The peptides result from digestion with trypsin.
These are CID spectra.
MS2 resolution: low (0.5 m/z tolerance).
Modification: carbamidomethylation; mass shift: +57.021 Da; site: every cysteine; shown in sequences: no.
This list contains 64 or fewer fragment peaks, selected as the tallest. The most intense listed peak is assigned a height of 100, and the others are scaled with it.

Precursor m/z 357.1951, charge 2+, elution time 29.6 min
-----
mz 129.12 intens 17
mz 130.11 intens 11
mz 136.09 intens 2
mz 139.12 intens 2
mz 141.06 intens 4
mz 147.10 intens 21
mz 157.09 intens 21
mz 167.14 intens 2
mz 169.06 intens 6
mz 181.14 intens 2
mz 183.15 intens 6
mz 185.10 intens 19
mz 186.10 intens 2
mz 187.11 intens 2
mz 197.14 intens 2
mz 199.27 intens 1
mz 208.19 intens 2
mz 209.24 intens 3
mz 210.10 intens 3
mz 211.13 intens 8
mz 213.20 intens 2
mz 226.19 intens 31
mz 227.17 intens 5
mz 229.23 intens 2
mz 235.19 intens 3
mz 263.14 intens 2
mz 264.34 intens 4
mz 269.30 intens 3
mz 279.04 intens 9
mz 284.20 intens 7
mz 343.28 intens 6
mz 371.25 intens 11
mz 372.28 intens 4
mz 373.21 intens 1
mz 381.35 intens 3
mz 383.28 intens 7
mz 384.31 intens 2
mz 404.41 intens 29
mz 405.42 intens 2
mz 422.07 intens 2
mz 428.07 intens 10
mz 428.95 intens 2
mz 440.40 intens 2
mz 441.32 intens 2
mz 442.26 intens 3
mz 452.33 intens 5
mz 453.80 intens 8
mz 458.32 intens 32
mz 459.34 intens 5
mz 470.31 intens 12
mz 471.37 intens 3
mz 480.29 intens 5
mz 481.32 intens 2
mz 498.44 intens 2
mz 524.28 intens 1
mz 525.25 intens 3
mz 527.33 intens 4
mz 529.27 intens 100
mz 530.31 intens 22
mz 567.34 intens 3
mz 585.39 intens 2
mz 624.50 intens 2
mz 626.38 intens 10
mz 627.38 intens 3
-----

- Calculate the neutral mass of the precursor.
  Multiplying (m/z − 1.00728) by 2 gives a neutral mass of 712.376 Da.

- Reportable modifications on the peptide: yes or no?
  None to report.

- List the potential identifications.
  SPADVPK, 0.99

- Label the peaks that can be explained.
  y(5) at 529.27 | y(4) at 458.32 | y(2)-H2O at 226.19 | y(5) M+1 at 530.31 | y(1) at 147.10 | a(2) at 157.09 | b(2) at 185.10 | y(1)-H2O at 129.12 | b(5) at 470.31 | b(4) at 371.25 | y(6) at 626.38 | y(3) at 343.28 | b(5)-H2O at 452.33 | y(4) M+1 at 459.34 | b(6) at 567.34 | b(5) M+1 at 471.37 | a(5) at 442.26 | y(6) M+1 at 627.38

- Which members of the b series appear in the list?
  b2, b4, b5 and b6.

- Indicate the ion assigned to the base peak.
  m/z 529.27 is identified as y(5), representing the last 5 residues (ADVPK), charge 1+.

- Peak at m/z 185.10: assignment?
  For m/z 185.10, the assignment is b(2): the first 2 residues (SP), charge 1+.